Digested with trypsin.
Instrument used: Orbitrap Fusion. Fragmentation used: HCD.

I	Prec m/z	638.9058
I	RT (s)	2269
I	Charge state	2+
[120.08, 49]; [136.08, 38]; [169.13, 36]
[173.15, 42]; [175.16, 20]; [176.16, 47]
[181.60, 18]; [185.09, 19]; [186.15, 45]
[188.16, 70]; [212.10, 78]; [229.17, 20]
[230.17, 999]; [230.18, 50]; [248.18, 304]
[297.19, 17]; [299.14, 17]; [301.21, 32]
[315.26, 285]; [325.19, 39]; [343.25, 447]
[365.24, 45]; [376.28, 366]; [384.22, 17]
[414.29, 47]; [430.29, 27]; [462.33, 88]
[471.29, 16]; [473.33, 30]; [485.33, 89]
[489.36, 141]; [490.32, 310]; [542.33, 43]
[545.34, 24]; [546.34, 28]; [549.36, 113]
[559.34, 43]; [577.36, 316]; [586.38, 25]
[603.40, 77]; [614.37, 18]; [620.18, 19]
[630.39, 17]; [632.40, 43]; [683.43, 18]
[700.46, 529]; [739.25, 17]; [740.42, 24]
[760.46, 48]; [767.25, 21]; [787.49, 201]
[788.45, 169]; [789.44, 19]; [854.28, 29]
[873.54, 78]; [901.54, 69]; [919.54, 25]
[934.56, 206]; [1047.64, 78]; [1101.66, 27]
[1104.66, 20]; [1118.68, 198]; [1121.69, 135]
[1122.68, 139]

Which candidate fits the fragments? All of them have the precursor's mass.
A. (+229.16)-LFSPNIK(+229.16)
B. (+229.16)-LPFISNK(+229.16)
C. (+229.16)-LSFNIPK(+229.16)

A; (+229.16)-LFSPNIK(+229.16). Matches (b and y ions) = 11 for A, 8 for B and 8 for C.

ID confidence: near certain, 99%
Interpreted peaks: 376.28 (y1), 489.36 (y2), 603.40 (y3), 700.46 (y4), 787.49 (y5), 934.56 (y6), 343.25 (b1), 490.32 (b2), 577.36 (b3), 788.45 (b5), 901.54 (b6), 586.38 (y3-NH3), 683.43 (y4-NH3), 559.34 (b3-H2O), 315.26 (a1), 462.33 (a2), 549.36 (a3), 760.46 (a5), 873.54 (a6), 630.39 (parent-NH3^2), 185.09 (internal SP), 212.10 (internal PN), 299.14 (internal SPN), 325.19 (internal PNI), 120.08 (imm. F), 230.17 (whole tag)